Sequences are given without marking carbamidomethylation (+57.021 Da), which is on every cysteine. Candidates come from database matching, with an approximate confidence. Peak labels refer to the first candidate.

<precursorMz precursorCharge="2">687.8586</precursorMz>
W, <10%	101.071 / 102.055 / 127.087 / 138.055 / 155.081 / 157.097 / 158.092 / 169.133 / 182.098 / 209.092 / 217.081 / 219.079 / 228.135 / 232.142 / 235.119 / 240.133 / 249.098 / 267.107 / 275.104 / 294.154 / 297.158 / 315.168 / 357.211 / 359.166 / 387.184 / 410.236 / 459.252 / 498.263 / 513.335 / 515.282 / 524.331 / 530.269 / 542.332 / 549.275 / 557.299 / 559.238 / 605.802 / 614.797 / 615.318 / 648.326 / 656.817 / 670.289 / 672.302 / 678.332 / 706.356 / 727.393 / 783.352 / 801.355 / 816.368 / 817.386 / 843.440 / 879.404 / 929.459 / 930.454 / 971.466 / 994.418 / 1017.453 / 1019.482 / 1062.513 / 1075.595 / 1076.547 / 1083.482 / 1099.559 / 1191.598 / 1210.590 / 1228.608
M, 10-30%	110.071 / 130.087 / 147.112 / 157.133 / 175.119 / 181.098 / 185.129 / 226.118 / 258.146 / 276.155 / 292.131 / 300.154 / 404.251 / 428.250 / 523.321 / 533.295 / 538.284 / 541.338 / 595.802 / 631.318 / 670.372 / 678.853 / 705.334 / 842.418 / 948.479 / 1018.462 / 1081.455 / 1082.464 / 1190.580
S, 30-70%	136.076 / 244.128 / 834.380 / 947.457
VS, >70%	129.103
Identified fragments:
147.112,y1 +K
276.155,y2 +E
404.251,y3 +K
533.295,y4 +E
648.326,y5 +D
705.334,y6 +G
834.380,y7 +E
947.457,y8 +L
538.284,y9^2+ +K
1190.580,y10 +D
595.802,y10^2+
631.318,y11^2+ +A
185.129,b2 +LA
300.154,b3 +D
428.250,b4 +K
541.338,b5 +L
670.372,b6 +E
727.393,b7 +G
842.418,b8 +D
971.466,b9 +E
1099.559,b10 +K
1228.608,b11 +E
614.797,b11^2+
129.103,y1-18
130.087,y1-17
258.146,y2-18
515.282,y4-18
816.368,y7-18
929.459,y8-18
930.454,y8-17
410.236,b4-18
523.321,b5-18
1210.590,b11-18
605.802,b11-18^2+
157.133,a2
513.335,a5
678.853,precursor-18^2+
244.128,int(DK)
315.168,int(ADK)
357.211,int(DKL)
387.184,int(EKE)
102.055,imm E
Sequence: LADKLEGDEKEK, 99%
Modifications: none
Formula: C58H99N15O23
Calculated monoisotopic mass: 1373.7038 Da
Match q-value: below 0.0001
Precursor neutral mass: 1373.703 Da
Residues whose order the peaks leave open: none

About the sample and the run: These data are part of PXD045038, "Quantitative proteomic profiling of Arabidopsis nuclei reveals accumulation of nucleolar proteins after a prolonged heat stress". Source species: Arabidopsis thaliana. The study asks how heat stress changes the nuclear proteome of Arabidopsis seedlings. Nuclei were isolated from 15-day-old Col-0 seedlings at 22 °C, after 37 °C for 4 h or 24 h, and after 24 h recovery at 22 °C, with three biological replicates each, and analysed by label-free quantification. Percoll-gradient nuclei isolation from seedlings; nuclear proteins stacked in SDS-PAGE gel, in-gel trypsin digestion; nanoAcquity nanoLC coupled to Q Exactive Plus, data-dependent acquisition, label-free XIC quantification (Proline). The protein sample was treated with trypsin for digestion. The peptides were measured on Q Exactive Plus.